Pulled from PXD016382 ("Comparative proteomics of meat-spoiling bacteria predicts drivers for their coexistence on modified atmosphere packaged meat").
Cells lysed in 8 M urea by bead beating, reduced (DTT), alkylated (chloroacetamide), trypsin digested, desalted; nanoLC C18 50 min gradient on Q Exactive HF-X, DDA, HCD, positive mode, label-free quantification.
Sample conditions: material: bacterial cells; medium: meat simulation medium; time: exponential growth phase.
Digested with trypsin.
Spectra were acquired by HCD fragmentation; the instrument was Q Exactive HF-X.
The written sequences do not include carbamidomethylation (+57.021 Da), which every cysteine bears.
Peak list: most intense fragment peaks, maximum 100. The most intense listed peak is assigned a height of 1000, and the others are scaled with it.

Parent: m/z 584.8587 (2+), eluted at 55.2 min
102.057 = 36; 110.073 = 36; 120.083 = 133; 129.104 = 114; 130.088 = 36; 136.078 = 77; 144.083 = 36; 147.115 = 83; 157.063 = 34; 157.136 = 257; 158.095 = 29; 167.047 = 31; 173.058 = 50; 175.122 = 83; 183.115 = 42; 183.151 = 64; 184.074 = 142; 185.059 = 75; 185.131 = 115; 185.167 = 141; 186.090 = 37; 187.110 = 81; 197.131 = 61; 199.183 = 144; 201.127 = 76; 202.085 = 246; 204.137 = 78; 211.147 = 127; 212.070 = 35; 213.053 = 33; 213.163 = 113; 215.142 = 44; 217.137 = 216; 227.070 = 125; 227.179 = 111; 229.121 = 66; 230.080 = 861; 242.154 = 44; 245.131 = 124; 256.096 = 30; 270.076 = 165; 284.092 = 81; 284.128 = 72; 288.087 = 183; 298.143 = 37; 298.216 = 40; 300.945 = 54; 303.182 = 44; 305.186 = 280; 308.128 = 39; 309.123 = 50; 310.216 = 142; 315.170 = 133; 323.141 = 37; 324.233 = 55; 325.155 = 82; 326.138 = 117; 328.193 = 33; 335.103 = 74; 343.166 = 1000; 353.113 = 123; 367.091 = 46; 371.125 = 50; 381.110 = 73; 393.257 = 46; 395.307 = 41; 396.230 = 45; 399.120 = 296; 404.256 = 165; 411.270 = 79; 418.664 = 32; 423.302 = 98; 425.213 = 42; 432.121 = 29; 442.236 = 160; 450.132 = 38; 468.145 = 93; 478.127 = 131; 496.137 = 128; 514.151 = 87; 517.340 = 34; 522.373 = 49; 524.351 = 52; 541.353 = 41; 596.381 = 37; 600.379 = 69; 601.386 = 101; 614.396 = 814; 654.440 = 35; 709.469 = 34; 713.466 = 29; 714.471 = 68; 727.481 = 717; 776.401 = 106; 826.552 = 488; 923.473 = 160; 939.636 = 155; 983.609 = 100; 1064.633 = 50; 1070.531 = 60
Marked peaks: [(147.115, "y1 +K"), (204.137, "y2 +G"), (305.186, "y3 +T"), (404.256, "y4 +V"), (517.340, "y5 +L"), (614.396, "y6 +P"), (727.481, "y7 +L"), (826.552, "y8 +V"), (939.636, "y9 +L"), (230.080, "b2 +ND"), (343.166, "b3 +L"), (442.236, "b4 +V"), (129.104, "y1-H2O"), (130.088, "y1-NH3"), (187.110, "y2-NH3"), (596.381, "y6-H2O"), (709.469, "y7-H2O"), (212.070, "b2-H2O"), (213.053, "b2-NH3"), (325.155, "b3-H2O"), (326.138, "b3-NH3"), (425.213, "b4-NH3"), (202.085, "a2"), (315.170, "a3"), (183.115, "int VT-H2O"), (183.151, "int LP-CO"), (185.167, "int LV-CO"), (201.127, "int VT"), (211.147, "int LP"), (213.163, "int LV"), (229.121, "int DL"), (310.216, "int VLP"), (324.233, "int LPL"), (328.193, "int DLV"), (423.302, "int LVLP")]
Suggested sequence: NDLVLPLVTGK (0.99)
Molecular formula: C53H93N13O16
Precursor mass error: +14.1 ppm
Share of listed intensity explained: 57%
Observed mass: 1167.703 Da
Order not shown by the fragments: N1-D2